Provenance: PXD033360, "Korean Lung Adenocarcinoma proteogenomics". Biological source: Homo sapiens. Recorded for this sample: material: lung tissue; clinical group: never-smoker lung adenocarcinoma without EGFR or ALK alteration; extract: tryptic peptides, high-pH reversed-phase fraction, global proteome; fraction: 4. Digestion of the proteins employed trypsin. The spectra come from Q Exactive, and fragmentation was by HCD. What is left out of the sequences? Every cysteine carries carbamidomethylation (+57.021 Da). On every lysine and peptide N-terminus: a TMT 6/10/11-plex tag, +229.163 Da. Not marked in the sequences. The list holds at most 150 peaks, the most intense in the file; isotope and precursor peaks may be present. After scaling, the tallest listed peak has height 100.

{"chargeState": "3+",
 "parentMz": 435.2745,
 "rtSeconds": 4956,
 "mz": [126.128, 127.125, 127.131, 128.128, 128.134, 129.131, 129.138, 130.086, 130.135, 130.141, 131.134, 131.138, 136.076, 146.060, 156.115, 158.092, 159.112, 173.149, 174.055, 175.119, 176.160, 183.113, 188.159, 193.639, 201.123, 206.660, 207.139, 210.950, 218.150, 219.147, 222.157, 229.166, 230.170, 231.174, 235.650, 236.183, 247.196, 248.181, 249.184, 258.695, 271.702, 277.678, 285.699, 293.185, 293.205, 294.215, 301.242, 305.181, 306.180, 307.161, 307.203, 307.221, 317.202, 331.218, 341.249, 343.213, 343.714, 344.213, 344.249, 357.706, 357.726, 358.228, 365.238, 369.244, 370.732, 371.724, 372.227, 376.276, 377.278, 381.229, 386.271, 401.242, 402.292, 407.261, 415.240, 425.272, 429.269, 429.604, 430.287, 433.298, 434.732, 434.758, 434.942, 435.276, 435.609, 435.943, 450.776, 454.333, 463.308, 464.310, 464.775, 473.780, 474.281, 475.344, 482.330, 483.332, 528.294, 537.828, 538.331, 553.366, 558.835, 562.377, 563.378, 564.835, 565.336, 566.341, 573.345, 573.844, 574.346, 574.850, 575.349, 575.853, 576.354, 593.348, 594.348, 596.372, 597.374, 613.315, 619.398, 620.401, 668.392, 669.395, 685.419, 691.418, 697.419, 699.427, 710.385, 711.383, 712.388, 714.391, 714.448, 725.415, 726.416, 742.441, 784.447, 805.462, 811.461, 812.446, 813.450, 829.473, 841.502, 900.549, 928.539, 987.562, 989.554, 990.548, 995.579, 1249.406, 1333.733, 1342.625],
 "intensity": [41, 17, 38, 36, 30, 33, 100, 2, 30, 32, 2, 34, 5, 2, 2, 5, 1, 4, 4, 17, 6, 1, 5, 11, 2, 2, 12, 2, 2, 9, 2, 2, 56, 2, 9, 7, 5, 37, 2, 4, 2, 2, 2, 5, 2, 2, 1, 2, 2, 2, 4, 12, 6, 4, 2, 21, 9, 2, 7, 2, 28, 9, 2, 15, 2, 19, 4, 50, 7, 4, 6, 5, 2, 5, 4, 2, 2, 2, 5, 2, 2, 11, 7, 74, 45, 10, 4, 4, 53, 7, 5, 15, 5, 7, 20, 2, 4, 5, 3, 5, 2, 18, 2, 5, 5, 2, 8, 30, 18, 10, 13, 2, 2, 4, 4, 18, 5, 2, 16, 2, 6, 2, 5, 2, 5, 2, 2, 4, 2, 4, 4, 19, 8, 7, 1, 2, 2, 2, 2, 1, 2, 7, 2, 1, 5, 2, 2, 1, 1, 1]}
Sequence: RLNEVSK
Estimated probability: 0.99
Other contenders: none close
Modifications: only the fixed ones | Calculated monoisotopic mass: 1302.8025 Da | Precursor mass error: -0.7 ppm | Intensity explained: 61% | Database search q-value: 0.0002 | Protein match: Syndetin (VPS50, Q96JG6) | Residues: 829-835 | Organism: Homo sapiens
Fragment matches: 126.128 [reporter], 127.125 [reporter], 127.131 [reporter], 128.128 [reporter], 128.134 [reporter], 129.131 [reporter], 129.138 [reporter], 130.135 [reporter], 130.141 [reporter], 131.134 [reporter], 131.138 [reporter], 193.639 [b1++], 230.170 [whole tag], 231.174 [whole tag isotope], 307.203 [b3++], 371.724 [b4++], 372.227 [b4++ isotope], 376.276 [y1], 377.278 [y1 isotope], 386.271 [b1], 429.269 [parent-H2O+++], 429.604 [parent-NH3+++], 435.276 [parent+++], 435.609 [parent+++ isotope], 435.943 [parent+++ 2nd isotope], 450.776 [y6-H2O++], 463.308 [y2], 464.310 [y2 isotope], 464.775 [b6++], 482.330 [b2-NH3], 483.332 [b2-NH3 isotope], 562.377 [y3], 563.378 [y3 isotope], 596.372 [b3-NH3], 597.374 [b3-NH3 isotope], 691.418 [y4], 714.448 [a4], 725.415 [b4-NH3], 726.416 [b4-NH3 isotope], 742.441 [b4], 805.462 [y5], 841.502 [b5], 900.549 [a6], 928.539 [b6]